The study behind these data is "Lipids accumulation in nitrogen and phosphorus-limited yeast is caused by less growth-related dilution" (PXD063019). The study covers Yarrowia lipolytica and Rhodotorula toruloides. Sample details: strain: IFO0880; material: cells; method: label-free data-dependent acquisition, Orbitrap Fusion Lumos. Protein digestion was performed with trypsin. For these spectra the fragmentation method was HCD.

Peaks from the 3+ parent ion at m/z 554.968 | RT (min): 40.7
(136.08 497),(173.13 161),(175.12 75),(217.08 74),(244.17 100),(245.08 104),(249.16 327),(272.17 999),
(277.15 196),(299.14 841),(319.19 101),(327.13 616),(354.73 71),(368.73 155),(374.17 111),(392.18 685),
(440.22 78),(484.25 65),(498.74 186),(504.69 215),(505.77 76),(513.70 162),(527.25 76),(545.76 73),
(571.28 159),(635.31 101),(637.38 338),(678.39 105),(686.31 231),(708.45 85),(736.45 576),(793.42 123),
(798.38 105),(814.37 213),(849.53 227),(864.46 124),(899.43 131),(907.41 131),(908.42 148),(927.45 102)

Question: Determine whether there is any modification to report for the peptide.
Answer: No, none.

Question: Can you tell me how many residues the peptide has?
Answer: 15 residues in total.

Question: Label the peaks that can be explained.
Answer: y2 (272.17); b7 (736.45); b6 (637.38); y6 (686.31); b8 (849.53); y7 (814.37); y5 (571.28); b7²⁺ (368.73); y8 (927.45); b6²⁺ (319.19); a7 (708.45); y1 (175.12); y4 (484.25)

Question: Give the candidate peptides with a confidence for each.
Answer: LARPQAVLQDSPDPR
Estimated confidence: near certain, 99%
Other contenders: none found

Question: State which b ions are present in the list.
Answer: b6, b7 and b8.

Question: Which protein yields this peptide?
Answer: RHTO0S05e04566g1_1 (RHTO0S_05e04566g, A0A061ATP4, Rhodotorula toruloides), residues 781 to 795 (other genes whose proteins hold it: 1).

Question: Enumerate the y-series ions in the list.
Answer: y1, y2, y4, y5, y6, y7 and y8.

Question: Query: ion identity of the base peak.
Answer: m/z 272.17 is y2: the last 2 residues (PR), charge 1+.